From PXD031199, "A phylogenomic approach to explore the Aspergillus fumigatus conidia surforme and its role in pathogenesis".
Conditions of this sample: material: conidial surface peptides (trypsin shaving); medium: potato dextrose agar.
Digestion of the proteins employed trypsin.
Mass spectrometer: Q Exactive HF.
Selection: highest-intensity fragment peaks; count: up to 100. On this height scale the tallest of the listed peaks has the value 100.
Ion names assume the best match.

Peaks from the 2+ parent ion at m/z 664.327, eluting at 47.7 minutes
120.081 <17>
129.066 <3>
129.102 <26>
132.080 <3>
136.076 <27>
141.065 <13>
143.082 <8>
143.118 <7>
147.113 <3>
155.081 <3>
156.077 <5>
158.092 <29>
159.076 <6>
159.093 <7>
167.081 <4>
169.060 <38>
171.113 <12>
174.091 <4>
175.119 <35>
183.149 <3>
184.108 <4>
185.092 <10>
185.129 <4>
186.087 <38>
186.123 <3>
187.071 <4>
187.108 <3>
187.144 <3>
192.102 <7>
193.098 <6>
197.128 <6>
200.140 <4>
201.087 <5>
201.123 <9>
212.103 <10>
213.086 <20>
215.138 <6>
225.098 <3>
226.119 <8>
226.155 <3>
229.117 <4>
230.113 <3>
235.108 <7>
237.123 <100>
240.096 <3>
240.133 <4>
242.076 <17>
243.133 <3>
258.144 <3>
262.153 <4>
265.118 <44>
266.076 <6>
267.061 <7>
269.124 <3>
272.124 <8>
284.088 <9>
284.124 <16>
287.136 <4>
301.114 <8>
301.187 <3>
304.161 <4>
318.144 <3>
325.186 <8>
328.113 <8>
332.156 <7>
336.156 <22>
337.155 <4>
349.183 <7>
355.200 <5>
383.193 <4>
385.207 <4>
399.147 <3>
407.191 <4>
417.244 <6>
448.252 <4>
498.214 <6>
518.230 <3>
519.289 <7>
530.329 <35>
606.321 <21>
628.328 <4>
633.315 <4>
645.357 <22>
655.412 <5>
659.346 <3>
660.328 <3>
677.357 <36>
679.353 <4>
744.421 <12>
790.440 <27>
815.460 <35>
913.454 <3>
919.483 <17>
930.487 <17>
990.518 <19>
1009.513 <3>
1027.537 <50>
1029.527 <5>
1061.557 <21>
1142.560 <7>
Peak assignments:
175.12 → y(1)
304.16 → y(2)
417.24 → y(3)
530.33 → y(4)
645.36 → y(5)
744.42 → y(6)
815.46 → y(7)
930.49 → y(8)
1027.54 → y(9)
1142.56 → y(10)
186.09 → b(2)
301.11 → b(3)
287.14 → y(2)-NH3
628.33 → y(5)-NH3
913.45 → y(8)-NH3
169.06 → b(2)-NH3
284.09 → b(3)-NH3
158.09 → a(2)
284.12 → int ADP
328.11 → int DPD
383.19 → int PDAV
399.15 → int ADPD
498.21 → int PDAVD
Proposed sequence: NADPDAVDLLER
ID confidence: 99%
Bonds covered: 10 of 11
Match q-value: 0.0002
Stretches of unproven order: N1-A2
Probable co-eluting peptide: TYAAEIASAVSSR, charge 2, m/z 663.34; its peaks: b(2) 265.12, b(3) 336.16, y(3) 349.18, b(4) 407.19, y(4) 448.25, y(5) 519.29, y(6) 606.32, y(7) 677.36, y(8) 790.44, y(9) 919.48, y(10) 990.52, y(11) 1061.56